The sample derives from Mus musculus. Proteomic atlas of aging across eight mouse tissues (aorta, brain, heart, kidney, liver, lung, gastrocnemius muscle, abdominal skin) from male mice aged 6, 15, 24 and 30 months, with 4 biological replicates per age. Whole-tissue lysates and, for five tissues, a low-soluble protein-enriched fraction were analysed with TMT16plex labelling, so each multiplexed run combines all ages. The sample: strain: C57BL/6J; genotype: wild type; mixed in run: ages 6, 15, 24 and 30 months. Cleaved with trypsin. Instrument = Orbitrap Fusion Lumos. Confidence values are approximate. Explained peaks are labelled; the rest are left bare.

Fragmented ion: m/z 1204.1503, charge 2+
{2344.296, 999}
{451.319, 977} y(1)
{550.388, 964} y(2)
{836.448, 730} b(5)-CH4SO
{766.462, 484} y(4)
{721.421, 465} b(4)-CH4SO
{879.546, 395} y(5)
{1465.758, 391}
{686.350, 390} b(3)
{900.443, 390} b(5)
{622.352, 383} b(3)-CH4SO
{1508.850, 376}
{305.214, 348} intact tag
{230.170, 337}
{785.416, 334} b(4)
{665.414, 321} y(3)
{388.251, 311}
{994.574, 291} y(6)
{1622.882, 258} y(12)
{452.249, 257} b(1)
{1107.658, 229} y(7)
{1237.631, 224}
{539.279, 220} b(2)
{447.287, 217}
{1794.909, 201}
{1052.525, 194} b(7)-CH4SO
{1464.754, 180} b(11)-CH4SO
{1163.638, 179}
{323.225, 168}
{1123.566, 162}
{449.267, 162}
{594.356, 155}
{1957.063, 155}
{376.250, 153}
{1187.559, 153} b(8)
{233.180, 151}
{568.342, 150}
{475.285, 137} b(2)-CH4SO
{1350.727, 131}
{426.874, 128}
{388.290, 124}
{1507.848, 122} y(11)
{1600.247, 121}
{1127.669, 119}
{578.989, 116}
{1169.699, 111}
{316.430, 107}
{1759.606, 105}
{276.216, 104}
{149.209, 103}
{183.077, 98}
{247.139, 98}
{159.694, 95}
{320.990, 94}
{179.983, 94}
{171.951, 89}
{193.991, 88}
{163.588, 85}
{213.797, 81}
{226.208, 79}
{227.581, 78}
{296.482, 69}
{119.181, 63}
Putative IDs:
1. (+304.21)-M(+15.99)SFVN(+0.98)SEAILDITDVK(+304.21) | 0.99
Modified residues: a TMTpro tag on the N-terminus, oxidation on M1, deamidation on N5 and a TMTpro tag on K16 | Formula: C94[13C]14H177N19[15N]4O35S | Explained intensity: 54% | Backbone bonds with an ion: 13 of 15 | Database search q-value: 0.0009 | Source protein: Titin (Ttn, A2ASS6) | Residues: 4674-4689 | Species: Mus musculus | Precursor neutral mass: 2406.286 Da